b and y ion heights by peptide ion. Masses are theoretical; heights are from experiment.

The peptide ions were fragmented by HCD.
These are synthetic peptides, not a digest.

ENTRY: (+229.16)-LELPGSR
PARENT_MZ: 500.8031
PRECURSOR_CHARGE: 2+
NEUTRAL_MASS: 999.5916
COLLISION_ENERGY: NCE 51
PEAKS
739.455 1 <b5>
682.434 2 <b4>
658.352 3 <y6>
585.381 16 <b3>
529.309 15 <y5>
472.297 100 <b2>
416.225 26 <y4>
343.254 45 <b1>
319.172 3 <y3>
262.151 5 <y2>
175.119 45 <y1>

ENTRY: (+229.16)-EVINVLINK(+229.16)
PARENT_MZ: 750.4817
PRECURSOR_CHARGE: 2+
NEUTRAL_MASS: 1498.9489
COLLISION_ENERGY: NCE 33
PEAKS
1141.751 12 <y8>
1124.688 6 <b8>
1042.682 19 <y7>
1010.645 16 <b7>
929.598 28 <y6>
897.561 31 <b6>
815.555 16 <y5>
784.477 47 <b5>
716.487 59 <y4>
685.408 50 <b4>
603.403 51 <y3>
571.365 57 <b3>
490.319 87 <y2>
458.281 96 <b2>
376.276 48 <y1>
359.213 100 <b1>

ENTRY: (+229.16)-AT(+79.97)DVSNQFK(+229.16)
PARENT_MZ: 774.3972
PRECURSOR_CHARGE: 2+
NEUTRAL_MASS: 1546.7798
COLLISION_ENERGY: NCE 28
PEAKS
1172.519 7 <b8>
1066.573 100 <y7>
1025.450 10 <b7>
951.546 88 <y6>
897.392 6 <b6>
852.478 62 <y5>
783.349 3 <b5>
696.317 43 <b4>
651.403 16 <y3>
597.248 65 <b3>
523.344 33 <y2>
482.221 50 <b2>
376.276 53 <y1>
301.207 42 <b1>

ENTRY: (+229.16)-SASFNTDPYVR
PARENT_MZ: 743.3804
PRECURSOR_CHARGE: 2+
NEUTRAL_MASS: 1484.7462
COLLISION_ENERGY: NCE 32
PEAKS
1311.642 1 <b10>
1212.573 2 <b9>
1169.559 2 <y10>
1098.521 2 <y9>
952.457 63 <b7>
837.430 2 <b6>
736.383 4 <b5>
622.340 3 <b4>
534.303 100 <y4>
475.271 5 <b3>
388.239 4 <b2>
317.202 4 <b1>
175.119 9 <y1>

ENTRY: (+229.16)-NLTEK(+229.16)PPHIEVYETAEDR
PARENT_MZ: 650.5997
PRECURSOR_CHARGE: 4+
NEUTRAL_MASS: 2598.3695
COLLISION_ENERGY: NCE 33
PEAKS
1224.574 6 <y10>
1111.490 25 <y9>
982.448 19 <y8>
883.379 38 <y7>
859.006 4 <b11^2+>
809.472 10 <b10^2+>
778.373 6 <y13^2+>
744.951 2 <b9^2+>
720.316 21 <y6>
704.058 2 <b14^3+>
688.409 60 <b8^2+>
687.387 4 <b4>
670.375 8 <b13^3+>
627.361 4 <b12^3+>
619.879 2 <b7^2+>
591.273 25 <y5>
573.006 25 <b11^3+>
571.353 17 <b6^2+>
558.345 2 <b3>
539.984 94 <b10^3+>
522.826 100 <b5^2+>
496.969 19 <b9^3+>
490.226 8 <y4>
459.275 67 <b8^3+>
457.297 31 <b2>
419.188 4 <y3>
344.213 15 <b1>
290.146 10 <y2>
175.119 17 <y1>

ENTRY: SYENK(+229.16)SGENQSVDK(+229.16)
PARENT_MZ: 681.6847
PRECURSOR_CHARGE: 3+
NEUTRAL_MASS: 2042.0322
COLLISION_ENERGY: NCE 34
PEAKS
1124.542 10 <b8>
938.478 5 <b6>
919.505 15 <y6>
896.976 10 <y12^2+>
851.446 15 <b5>
832.454 15 <y11^2+>
805.462 15 <y5>
775.433 5 <y10^2+>
683.825 10 <b10^2+>
677.403 100 <y4>
619.796 5 <b9^2+>
590.371 65 <y3>
562.775 5 <b8^2+>
491.303 100 <y2>
426.227 5 <b5^2+>
380.145 5 <b3>
376.276 55 <y1>
251.103 15 <b2>

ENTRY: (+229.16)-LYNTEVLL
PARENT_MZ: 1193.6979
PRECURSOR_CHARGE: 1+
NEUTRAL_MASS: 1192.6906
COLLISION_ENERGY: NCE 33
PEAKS
1062.603 30 <b7>
949.519 61 <b6>
851.451 1 <y7>
850.451 100 <b5>
721.408 22 <b4>
620.361 28 <b3>
506.318 25 <b2>
343.254 38 <b1>

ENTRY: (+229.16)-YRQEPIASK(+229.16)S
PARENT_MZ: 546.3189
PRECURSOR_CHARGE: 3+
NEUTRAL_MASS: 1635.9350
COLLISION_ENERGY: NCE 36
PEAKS
1087.610 12 <b7>
960.556 9 <y7>
831.514 100 <y6>
806.436 17 <b4>
734.461 23 <y5>
677.393 9 <b3>
622.862 9 <y9^2+>
621.377 86 <y4>
550.340 57 <y3>
549.335 13 <b2>
544.309 20 <b7^2+>
508.790 15 <b6^2+>
463.308 17 <y2>
452.248 25 <b5^2+>
403.722 96 <b4^2+>
339.200 13 <b3^2+>
275.171 23 <b2^2+>

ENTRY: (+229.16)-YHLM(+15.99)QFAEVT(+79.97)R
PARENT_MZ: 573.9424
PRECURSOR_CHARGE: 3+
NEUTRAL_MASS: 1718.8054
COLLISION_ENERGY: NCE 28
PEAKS
1077.443 3 <y8>
918.471 5 <b5>
802.349 5 <y6>
790.412 13 <b4>
655.281 11 <y5>
643.377 34 <b3>
633.313 20 <b8^2+>
584.244 3 <y4>
568.792 30 <b7^2+>
533.273 55 <b6^2+>
530.292 91 <b2>
459.739 100 <b5^2+>
395.710 96 <b4^2+>
393.234 6 <b1>
322.192 47 <b3^2+>
265.650 16 <b2^2+>
175.119 17 <y1>

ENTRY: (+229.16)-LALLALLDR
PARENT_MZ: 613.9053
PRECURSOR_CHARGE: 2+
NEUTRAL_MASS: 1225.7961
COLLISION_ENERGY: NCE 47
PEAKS
884.556 13 <y8>
824.581 5 <b6>
813.519 6 <y7>
711.497 45 <b5>
700.435 7 <y6>
640.460 56 <b4>
587.351 8 <y5>
527.375 66 <b3>
516.314 5 <y4>
414.291 53 <b2>
403.230 6 <y3>
343.254 36 <b1>
290.146 7 <y2>
175.119 100 <y1>

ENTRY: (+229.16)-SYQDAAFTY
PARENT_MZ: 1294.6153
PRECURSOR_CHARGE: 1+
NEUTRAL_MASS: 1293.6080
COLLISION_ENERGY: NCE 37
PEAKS
1012.494 4 <b7>
865.425 19 <b6>
794.388 35 <b5>
723.351 100 <b4>
608.324 13 <b3>
480.266 16 <b2>
317.202 21 <b1>
283.129 1 <y2>

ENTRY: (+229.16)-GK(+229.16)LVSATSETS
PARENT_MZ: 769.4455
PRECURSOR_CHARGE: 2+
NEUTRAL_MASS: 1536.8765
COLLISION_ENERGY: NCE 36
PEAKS
1331.793 5 <b9>
1202.751 3 <b8>
1115.719 6 <b7>
1014.671 10 <b6>
943.634 10 <b5>
856.602 10 <b4>
757.534 9 <b3>
716.924 41 <b10^2+>
666.400 100 <b9^2+>
644.450 6 <b2>
601.879 57 <b8^2+>
558.363 60 <b7^2+>
507.839 38 <b6^2+>
472.321 36 <b5^2+>
336.140 2 <y3>
207.098 15 <y2>
106.050 3 <y1>